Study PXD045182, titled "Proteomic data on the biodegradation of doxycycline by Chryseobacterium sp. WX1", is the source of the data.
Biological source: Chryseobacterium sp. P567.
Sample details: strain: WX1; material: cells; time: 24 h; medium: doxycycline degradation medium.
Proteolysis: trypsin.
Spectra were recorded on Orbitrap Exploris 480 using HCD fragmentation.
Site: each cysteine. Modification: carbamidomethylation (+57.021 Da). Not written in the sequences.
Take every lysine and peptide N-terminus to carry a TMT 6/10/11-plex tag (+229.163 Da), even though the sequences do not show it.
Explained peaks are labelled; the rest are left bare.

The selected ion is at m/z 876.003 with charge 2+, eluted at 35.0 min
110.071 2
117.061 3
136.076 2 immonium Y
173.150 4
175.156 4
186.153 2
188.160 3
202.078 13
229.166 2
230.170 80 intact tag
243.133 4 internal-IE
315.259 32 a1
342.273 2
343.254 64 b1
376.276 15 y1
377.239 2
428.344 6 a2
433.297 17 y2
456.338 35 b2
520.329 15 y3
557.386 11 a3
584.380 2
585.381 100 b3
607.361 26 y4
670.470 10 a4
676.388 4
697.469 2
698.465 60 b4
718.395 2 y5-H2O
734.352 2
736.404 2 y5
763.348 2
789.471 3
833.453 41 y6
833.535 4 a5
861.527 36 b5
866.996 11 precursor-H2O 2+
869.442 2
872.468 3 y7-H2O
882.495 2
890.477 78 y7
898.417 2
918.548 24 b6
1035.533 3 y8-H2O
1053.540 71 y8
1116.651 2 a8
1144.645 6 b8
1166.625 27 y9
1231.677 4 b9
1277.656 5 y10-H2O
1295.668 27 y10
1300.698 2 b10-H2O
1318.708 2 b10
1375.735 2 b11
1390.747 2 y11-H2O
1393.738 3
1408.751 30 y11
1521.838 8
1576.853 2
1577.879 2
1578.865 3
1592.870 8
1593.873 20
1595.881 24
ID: IIEIYGPESSGK
Conf.: secure, 99%
Modifications: only the fixed ones
Formula: C74[13C]8H133N15[15N]2O24
Calculated monoisotopic mass: 1749.9918 Da
Intensity explained: 87%
Cleavages seen: 11 of 11
Measured neutral mass: 1749.991 Da
Order not shown by the fragments: none